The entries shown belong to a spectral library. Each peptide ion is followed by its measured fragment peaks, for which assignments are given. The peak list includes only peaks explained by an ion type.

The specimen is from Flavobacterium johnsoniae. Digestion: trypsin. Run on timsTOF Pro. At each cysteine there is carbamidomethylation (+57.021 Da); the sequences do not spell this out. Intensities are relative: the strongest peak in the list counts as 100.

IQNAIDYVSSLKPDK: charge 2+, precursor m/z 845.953
299.169 18 NAI internal
314.148 38 QNA internal
328.197 21 a3
359.193 18 y3
427.223 16 b4
600.371 20 y5
655.344 14 b6
774.424 17 y7
789.406 100 y14++
836.956 18 p-H2O++
873.500 14 y8
1151.599 39 y10
Confidence: confident

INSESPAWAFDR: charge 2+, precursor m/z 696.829
315.165 12 b3
508.254 7 y4
583.260 11 y10++
631.283 15 y11-H2O++
640.287 11 y11++
687.819 48 p-H2O++
694.332 19 y5
862.420 89 y7
885.407 18 b8
949.451 100 y8
1078.501 20 y9
1165.520 15 y10
Confidence: confident

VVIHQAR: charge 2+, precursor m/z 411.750
251.152 9 IH internal
256.140 7 y4++
357.186 12 y3-NH3
374.214 30 y3
494.245 17 y4-NH3
511.270 69 y4
607.329 3 y5-NH3
624.354 100 y5
723.430 31 y6
Confidence: confident